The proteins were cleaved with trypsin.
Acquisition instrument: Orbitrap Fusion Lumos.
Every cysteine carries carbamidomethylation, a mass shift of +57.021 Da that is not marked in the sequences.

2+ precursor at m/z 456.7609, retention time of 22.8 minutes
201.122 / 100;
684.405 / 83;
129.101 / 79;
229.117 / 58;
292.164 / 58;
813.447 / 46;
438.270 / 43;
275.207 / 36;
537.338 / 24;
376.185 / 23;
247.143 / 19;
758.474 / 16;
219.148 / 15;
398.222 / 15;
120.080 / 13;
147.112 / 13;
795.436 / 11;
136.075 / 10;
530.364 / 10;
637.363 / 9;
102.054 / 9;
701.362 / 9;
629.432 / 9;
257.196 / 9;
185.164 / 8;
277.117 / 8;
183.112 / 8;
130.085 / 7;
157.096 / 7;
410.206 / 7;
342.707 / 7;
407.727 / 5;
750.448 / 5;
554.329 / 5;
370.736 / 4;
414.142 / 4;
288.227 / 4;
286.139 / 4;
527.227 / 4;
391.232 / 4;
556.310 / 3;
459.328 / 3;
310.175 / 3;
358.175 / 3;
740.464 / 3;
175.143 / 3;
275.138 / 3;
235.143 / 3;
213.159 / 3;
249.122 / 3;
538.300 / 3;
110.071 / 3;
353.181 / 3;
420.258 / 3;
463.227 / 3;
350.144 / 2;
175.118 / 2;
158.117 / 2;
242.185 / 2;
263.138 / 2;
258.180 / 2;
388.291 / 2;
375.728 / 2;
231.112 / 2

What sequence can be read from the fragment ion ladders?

Precursor at m/z 456.7609 and 2+, hence neutral mass 911.507 Da.

Reading the y ions from the C-terminus, with water plus a proton (19.018) as the start:
y1 147.112: +128.094 = K
y2 275.207: +128.095 = K
y3 438.270: +163.063 = Y
y4 537.338: +99.068 = V
y5 684.405: +147.067 = F
y6 813.447: +129.042 = E
From the last y ion up to MH+: 99.07 = V

The b-ion series, read from the N-terminus, with a start of 1.007 (one proton):
b2 229.117: +228.110 = maybe D + L/I, or E + V, or M + P; order not shown
b3 376.185: +147.068 = F

Matched to VEFVYKK, 911.512 Da calc.

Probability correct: 0.99
Interpreted peaks: [(201.122, "a2"), (684.405, "y5"), (129.101, "y1-H2O"), (229.117, "b2"), (292.164, "int(YK)"), (813.447, "y6"), (438.270, "y3"), (275.207, "y2"), (537.338, "y4"), (376.185, "b3"), (247.143, "int(FV)"), (219.148, "int(FV-CO)"), (398.222, "y6-H2O++"), (120.080, "imm F"), (147.112, "y1"), (795.436, "y6-H2O"), (136.075, "imm Y"), (102.054, "imm E"), (257.196, "y2-H2O"), (277.117, "int(EF)"), (130.085, "y1-NH3"), (410.206, "int(FVY)"), (342.707, "y5++"), (391.232, "int(VYK)"), (358.175, "b3-H2O"), (235.143, "int(VY-CO)"), (249.122, "int(EF-CO)"), (538.300, "int(FVYK)"), (420.258, "y3-H2O"), (263.138, "int(VY)"), (258.180, "y2-NH3")]